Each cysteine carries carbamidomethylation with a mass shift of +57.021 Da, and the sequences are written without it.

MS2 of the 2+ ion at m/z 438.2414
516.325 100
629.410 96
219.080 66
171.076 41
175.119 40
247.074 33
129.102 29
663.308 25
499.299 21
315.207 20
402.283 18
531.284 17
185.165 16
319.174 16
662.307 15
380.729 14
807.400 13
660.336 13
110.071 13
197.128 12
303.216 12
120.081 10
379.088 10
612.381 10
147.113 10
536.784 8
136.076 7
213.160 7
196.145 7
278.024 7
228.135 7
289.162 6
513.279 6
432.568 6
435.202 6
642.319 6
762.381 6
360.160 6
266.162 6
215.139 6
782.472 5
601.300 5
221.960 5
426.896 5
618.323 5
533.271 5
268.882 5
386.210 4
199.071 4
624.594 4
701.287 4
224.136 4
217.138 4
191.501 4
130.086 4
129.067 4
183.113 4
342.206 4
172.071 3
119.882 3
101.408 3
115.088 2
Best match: DMINVKR
Confidence: almost certain, 99%
Lower-ranked matches: none
Mods: none
Molecular formula: C36H66N12O11S
Calculated monoisotopic mass: 874.4695 Da
Error: -1.4 ppm
Share of listed intensity explained: 51%
Cleavages seen: 6 of 6
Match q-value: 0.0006
Neutral mass: 874.468 Da
Explained peaks: 175.119 = y1; 303.216 = y2; 402.283 = y3; 516.325 = y4; 629.410 = y5; 315.207 = y5++; 380.729 = y6++; 247.074 = b2; 360.160 = b3; 499.299 = y4-NH3; 612.381 = y5-NH3; 219.080 = a2; 228.135 = internal IN

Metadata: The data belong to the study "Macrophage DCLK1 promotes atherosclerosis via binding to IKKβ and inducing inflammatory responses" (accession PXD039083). In terms of species, the sample is from Homo sapiens. Recorded for this sample: strain: HEK293T; material: cell lysate immunoprecipitate; genotype: Flag-DCLK1 overexpression; extract: co-immunoprecipitation. The digest was prepared with trypsin. Instrument = Q Exactive Plus; fragmentation = HCD.